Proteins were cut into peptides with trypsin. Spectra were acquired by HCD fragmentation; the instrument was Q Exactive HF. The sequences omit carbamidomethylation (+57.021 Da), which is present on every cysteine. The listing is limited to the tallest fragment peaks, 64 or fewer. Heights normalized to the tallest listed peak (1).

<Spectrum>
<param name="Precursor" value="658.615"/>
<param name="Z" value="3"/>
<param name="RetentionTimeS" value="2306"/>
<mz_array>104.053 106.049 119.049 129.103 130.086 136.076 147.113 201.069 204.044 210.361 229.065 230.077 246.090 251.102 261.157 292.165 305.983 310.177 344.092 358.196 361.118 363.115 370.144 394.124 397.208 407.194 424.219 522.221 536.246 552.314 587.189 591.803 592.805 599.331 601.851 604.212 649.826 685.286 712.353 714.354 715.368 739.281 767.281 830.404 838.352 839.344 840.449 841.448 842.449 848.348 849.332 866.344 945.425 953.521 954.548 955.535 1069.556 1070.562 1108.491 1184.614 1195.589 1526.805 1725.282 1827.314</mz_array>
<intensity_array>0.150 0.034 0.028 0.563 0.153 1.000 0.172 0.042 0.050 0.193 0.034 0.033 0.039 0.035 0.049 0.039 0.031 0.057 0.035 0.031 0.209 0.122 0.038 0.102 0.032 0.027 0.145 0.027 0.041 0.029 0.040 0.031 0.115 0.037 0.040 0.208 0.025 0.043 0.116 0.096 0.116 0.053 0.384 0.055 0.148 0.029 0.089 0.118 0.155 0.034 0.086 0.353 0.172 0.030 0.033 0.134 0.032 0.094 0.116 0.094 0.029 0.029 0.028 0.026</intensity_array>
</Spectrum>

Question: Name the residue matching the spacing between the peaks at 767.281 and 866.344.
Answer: Observed 99.063, residue mass 99.068, matched to valine (V).

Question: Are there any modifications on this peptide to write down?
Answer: Yes, namely carbamylation on the N-terminus.

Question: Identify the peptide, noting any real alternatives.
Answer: (carb)-CERDYVYDDYKYNK (90%)

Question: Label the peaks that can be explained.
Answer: 136.076 imm. Y, 129.103 y1-18, 767.281 b5, 866.344 b6, 604.212 b4, 945.425 y7, 147.113 y1, 130.086 y1-17, 838.352 a6, 424.219 y3, 715.368 y5, 1108.491 y8, 394.124 internal-YDD, 849.332 b6-17, 830.404 y6, 739.281 a5, 204.044 b1, 261.157 y2, 587.189 b4-17, 292.165 internal-YK, 848.348 b6-18, 358.196 y5(2+), 552.314 y4, 522.221 internal-DDYK, 407.194 y3-17

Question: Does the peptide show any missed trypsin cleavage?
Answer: 2, namely after R3 and K11.

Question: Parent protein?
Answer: YmaF family (SAMEA1710456_01814, A0AAX3H0Q2), residues 8 to 21 (other genes whose proteins hold it: 2).

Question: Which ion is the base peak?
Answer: m/z 136.076 = imm. Y; the immonium ion of tyrosine.